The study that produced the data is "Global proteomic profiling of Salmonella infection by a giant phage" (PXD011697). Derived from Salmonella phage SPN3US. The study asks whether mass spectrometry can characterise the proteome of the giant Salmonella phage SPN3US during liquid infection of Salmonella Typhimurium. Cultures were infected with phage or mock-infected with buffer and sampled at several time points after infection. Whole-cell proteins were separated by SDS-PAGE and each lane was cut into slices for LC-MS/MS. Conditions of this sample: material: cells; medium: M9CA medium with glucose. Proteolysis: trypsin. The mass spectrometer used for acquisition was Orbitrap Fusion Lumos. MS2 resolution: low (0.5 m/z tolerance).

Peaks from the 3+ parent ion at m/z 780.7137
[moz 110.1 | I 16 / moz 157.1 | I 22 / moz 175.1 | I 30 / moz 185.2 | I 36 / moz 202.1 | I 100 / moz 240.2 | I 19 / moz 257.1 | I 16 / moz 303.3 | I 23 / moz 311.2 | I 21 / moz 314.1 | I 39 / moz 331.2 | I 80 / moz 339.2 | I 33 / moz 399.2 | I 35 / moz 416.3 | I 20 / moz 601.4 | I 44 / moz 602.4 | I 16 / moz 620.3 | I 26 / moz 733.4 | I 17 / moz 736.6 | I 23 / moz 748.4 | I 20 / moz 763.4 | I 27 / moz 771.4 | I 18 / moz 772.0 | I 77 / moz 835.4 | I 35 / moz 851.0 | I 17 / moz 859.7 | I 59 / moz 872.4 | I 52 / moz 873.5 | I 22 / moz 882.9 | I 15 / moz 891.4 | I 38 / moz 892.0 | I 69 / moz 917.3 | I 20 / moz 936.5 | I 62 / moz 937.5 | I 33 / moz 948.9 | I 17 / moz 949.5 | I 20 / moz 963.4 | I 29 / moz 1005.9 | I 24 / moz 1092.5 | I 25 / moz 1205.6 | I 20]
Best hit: SNELDPVNHGDLITSM[Oxidation]GQLQR 0.99
Modified residues: oxidation on M16
Intensity explained: 51%
Bond coverage: 12 of 20
Observed mass: 2339.119 Da
Ions assigned: 110.1 is imm H | 157.1 is y1-H2O | 175.1 is y1 | 202.1 is b2 | 303.3 is y2 | 314.1 is b3-NH3 | 331.2 is b3 | 416.3 is y3 | 601.4 is y5 | 602.4 is y5 iso1 | 736.6 is y13^2 | 748.4 is y6 | 835.4 is y7 | 891.4 is y16^2 | 936.5 is y8 | 937.5 is y8 iso1 | 948.9 is y17^2 | 963.4 is b18^2 | 1005.9 is y18^2